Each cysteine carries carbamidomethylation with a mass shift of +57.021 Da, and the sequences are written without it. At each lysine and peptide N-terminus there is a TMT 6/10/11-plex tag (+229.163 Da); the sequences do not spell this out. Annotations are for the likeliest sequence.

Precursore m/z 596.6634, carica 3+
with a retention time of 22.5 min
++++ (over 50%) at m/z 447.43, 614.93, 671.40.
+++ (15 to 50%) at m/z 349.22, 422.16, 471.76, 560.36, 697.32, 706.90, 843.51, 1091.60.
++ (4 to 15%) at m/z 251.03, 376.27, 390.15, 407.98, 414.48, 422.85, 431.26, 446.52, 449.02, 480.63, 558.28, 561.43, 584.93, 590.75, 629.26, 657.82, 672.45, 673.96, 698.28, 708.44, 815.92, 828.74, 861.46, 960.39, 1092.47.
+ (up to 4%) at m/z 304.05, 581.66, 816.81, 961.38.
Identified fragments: y2 = 447.43, b9 2+ = 614.93, b10 2+ = 671.40, y3 = 560.36, y4 = 697.32, b7-H2O 2+ = 471.76, b6-H2O 2+ = 422.16, y4 2+ = 349.22, b8 = 1091.60, b11 2+ = 706.90, y1 = 376.27, b4 = 629.26, y5 = 828.74, b7 = 960.39, precursor-H2O 3+ = 590.75, b6 = 861.46, b8 iso1 = 1092.47, b6 2+ = 431.26, y4 iso1 = 698.28, y3 iso1 = 561.43, b7 2+ = 480.63, b1 = 390.15, b3 = 558.28, b7 iso1 = 961.38
Best candidate: CPAAMTVMHLAK
Probability: 99%
PTMs: only the fixed ones; Mass error: +1.2 ppm; Matched intensity: 84%; Organism: Homo sapiens; Precursor neutral mass: 1786.968 Da; Residues whose order the peaks leave open: P2-A3, M5-T6

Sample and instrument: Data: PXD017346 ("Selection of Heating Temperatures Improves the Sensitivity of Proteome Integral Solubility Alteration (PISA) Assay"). Species of origin: Homo sapiens. Experimental condition: material: cell line lysate. The enzyme used for digestion was trypsin. Instrument: Orbitrap Fusion (fragmentation by CID). MS2 resolution: low (0.5 m/z tolerance).